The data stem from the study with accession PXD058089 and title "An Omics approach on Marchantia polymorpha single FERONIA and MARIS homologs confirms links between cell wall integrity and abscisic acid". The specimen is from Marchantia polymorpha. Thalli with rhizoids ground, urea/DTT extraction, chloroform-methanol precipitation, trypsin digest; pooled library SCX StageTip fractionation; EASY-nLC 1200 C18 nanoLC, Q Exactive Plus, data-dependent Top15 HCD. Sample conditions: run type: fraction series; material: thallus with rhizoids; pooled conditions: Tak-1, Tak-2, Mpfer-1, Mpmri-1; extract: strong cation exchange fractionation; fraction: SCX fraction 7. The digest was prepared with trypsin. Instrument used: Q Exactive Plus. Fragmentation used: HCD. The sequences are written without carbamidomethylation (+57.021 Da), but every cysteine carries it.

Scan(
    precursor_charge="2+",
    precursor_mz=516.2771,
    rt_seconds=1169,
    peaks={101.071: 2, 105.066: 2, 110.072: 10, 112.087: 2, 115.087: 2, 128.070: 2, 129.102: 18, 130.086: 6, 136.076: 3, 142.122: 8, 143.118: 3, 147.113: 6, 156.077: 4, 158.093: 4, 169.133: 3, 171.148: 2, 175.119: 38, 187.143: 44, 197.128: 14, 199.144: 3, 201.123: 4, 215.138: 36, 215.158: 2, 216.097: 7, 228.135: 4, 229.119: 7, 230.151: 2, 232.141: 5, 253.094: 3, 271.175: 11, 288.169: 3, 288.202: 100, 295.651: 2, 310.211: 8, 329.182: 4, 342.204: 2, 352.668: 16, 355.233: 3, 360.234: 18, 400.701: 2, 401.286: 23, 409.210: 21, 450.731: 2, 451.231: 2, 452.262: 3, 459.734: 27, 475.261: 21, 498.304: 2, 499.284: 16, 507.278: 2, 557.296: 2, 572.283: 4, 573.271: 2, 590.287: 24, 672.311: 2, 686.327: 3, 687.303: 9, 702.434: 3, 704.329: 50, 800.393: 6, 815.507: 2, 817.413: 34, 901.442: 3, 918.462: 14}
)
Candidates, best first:
#1 ITINN[+0.9840]DKGR (near certain, 99%)
Chemical formula: C42H74N14O16
Monoisotopic mass: 1030.5407 Da
Bonds covered: 8 of 8
From protein: Uncharacterized protein (AXG93_3384s1240, A0A176WEL9)
Position in protein: 579-587
Species: Marchantia polymorpha
Neutral mass: 1030.540 Da
Stretches of unproven order: none
Identified fragments:
704.329  y6+
187.143  a2+
175.119  y1+
215.138  b2+
817.413  y7+
459.734  y8++
590.287  y5+
475.261  y4+
409.210  y7++
360.234  y3+
352.668  y6++
197.128  b2-H2O+
918.462  y8+
687.303  y6-NH3+
310.211  b3-H2O+
800.393  y7-NH3+
232.141  y2+
158.093  y1-NH3+
228.135  IN internal
329.182  TIN internal
901.442  y8-NH3+
672.311  b6+
112.087  immonium R-NH3
557.296  b5+
451.231  y8-H2O++ isotope
400.701  y7-NH3++
295.651  y5++
450.731  y8-H2O++